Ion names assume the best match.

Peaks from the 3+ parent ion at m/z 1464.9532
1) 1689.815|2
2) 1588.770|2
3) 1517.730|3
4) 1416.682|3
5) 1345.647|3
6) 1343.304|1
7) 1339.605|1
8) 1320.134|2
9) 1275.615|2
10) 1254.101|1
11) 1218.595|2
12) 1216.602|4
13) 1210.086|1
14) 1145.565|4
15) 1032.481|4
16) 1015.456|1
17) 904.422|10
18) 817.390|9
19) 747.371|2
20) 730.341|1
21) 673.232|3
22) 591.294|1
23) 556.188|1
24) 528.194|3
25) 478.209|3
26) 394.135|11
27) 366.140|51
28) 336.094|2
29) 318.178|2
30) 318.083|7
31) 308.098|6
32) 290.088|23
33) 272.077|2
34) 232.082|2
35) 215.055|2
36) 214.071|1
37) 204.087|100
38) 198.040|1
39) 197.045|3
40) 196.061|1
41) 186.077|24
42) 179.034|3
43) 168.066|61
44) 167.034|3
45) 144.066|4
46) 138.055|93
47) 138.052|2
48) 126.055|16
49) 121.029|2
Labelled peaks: 204.087 (ox HexNAc), 138.055 (ox HexNAc fragment), 168.066 (ox HexNAc-2H2O), 366.140 (ox HexHexNAc), 186.077 (ox HexNAc-H2O), 904.422 (y8), 817.390 (y7), 1032.481 (y9), 144.066 (ox HexNAc fragment), 1216.602 (y11), 1145.565 (y10), 528.194 (ox Hex2HexNAc), 1517.730 (y14), 1345.647 (y12), 478.209 (y4), 1416.682 (y13), 1689.815 (y16), 318.178 (y3), 1218.595 (Y0²⁺), 1588.770 (y15), 1320.134 (Y1²⁺), 747.371 (b7), 591.294 (y5), 730.341 (b7-NH3), 1015.456 (y9-NH3)
Interpretation: SLGEVNFTATAEALQSPELC[Carbamidomethyl]GNK, glycosylated (about 1955 Da of glycan, composition uncertain), taking the precursor as the M+2 isotope peak
Confidence: probable, 90%

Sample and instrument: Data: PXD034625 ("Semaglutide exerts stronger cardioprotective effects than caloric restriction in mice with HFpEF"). Derived from Mus musculus. Recorded for this sample: material: blood plasma. Proteins were subjected to digestion with trypsin. Dissociation method: HCD.